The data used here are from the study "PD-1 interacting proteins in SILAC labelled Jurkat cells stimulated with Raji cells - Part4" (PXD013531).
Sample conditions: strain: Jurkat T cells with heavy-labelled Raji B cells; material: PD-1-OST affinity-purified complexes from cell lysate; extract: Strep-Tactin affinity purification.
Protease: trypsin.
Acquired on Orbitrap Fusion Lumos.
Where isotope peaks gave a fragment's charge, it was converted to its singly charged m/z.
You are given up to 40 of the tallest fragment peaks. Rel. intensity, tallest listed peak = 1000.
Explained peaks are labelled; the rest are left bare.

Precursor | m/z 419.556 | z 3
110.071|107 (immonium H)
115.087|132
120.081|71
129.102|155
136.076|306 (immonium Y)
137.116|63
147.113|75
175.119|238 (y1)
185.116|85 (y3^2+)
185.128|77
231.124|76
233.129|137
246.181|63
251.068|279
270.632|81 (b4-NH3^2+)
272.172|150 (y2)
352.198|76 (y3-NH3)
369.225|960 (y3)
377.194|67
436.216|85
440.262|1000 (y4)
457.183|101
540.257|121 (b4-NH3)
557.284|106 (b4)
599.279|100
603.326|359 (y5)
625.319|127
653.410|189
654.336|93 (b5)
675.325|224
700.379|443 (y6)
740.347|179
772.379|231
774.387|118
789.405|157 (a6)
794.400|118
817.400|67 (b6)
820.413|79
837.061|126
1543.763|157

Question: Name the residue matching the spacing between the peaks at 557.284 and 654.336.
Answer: A difference of 97.052 is observed; it matches proline (P), residue mass 97.053.

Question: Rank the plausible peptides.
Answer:
  KHYQPYAPPR: near certain, 99%

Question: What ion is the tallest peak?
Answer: At m/z 440.262: y4, corresponding to the last 4 residues (APPR), charge 1+.

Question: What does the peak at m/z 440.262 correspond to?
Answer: The peak at m/z 440.262 is assigned to y4, which represents the last 4 residues (APPR), charge 1+.